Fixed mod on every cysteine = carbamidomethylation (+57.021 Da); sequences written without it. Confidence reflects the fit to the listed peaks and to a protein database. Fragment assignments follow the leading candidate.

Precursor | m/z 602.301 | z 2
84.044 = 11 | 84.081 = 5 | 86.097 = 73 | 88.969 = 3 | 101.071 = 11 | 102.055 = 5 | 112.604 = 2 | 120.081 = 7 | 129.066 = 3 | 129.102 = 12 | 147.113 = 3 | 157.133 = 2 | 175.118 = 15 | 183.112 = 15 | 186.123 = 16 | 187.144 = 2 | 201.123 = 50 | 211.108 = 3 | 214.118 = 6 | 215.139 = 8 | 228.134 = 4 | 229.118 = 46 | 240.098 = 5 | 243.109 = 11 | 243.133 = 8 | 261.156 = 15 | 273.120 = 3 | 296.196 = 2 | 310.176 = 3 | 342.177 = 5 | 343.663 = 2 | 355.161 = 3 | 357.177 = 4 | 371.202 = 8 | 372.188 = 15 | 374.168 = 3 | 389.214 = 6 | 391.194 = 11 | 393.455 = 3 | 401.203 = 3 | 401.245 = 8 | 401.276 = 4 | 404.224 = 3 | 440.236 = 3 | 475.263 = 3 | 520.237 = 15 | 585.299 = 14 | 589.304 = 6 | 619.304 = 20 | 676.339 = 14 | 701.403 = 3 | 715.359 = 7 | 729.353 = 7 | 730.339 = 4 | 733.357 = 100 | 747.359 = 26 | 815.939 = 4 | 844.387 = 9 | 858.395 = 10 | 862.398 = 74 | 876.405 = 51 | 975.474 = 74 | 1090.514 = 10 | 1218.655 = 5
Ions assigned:
y1 +R	175.118
y3 +QT	404.224
y4 +A	475.263
y5 +N	589.304
y6 +S	676.339
y7 +G	733.357
y8 +E	862.398
y9 +L	975.474
y10 +D	1090.514
b2 +LD	229.118
y8-H2O	844.387
b2-H2O	211.108
a2	201.123
int(LE-CO)	215.139
int(LE)	243.133
int(SNA)	273.120
imm(E-H2O)	84.044
imm(L/I)	86.097
imm(Q)	101.071
imm(E)	102.055
Proposed sequence: LDLEGSNAQTR - confident
Mods: none
Elemental formula: C48H82N16O20
Monoisotopic mass: 1202.5891 Da
Bonds covered: 9 of 10
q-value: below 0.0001
Protein: Exportin-2 (A0A3Q0KLC3)
Position in protein: 379-389
Observed mass: 1202.587 Da

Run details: Sampled organism(s): Schistosoma mansoni. Sample conditions: material: esophageal fragment of adult worm; time: adult, 45 days after mouse infection. Digested with trypsin. The mass spectrometer used for acquisition was Q Exactive HF.